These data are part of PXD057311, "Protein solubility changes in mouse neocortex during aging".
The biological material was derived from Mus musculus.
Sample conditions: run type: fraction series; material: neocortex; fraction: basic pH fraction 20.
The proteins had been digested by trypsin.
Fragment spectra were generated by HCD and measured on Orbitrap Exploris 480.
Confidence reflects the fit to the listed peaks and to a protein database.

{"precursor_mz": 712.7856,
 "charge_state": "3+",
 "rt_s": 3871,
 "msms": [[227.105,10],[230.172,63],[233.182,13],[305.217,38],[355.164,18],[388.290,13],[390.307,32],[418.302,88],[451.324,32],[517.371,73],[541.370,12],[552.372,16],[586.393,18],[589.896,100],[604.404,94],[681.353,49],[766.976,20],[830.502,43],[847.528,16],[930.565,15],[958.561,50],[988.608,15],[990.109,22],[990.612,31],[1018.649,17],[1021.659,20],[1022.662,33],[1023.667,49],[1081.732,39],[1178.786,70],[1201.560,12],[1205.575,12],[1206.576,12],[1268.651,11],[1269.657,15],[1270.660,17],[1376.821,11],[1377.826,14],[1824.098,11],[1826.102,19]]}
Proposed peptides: {"[TMTpro]-LVSPEQPPK[TMTpro]TK[TMTpro]": "99%"}
Modifications: a TMTpro tag on the N-terminus, a TMTpro tag on K9 and a TMTpro tag on K11; Molecular formula: C79[13C]21H169N17[15N]6O26; Calculated mass: 2135.3136 Da; Precursor mass error: +10.0 ppm; Matched intensity: 62%; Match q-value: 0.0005; Species: Mus musculus
Peak labels:
internal-PE: 227.11
whole tag: 305.22
internal-PEQ: 355.16
a1: 390.31
b1: 418.30
y1: 451.32
b2: 517.37
y4^2+: 541.37
y2: 552.37
b3-H2O: 586.39
y5^2+: 589.90
b3: 604.40
y8^2+: 766.98
b5: 830.50
a6: 930.57
b6: 958.56
y4: 1081.73
y5: 1178.79